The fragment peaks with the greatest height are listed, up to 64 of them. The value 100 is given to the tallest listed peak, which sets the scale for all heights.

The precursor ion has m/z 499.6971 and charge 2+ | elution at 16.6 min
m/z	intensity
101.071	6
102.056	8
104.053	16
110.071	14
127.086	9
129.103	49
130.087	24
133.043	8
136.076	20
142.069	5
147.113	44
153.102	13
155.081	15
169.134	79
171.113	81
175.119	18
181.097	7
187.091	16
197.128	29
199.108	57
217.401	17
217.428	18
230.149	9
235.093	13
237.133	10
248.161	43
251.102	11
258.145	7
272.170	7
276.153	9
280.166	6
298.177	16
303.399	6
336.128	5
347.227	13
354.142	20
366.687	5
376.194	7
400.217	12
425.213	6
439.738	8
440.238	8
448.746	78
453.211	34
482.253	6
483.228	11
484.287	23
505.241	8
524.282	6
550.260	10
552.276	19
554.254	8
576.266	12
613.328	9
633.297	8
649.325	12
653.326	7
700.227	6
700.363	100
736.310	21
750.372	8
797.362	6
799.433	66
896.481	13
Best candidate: MMC(+57.02)AESNR [probable]
Molecular formula: C36H63N13O14S3
Theoretical neutral mass: 997.3780 Da
Error: +1.7 ppm
Intensity explained: 9%
Cleavages seen: 5 of 7
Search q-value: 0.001
Order not fixed by the main ion series: S6-N7
Annotation:
- y1, 175.119
- y3, 376.194
- y4, 505.241
- y5, 576.266
- y6, 736.310
- a2, 235.093
- imm E, 102.056
- imm M, 104.053
- imm C(cam), 133.043

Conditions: The study covers Homo sapiens and Mus musculus. Peptides were produced with trypsin as the protease. For these spectra the fragmentation method was HCD.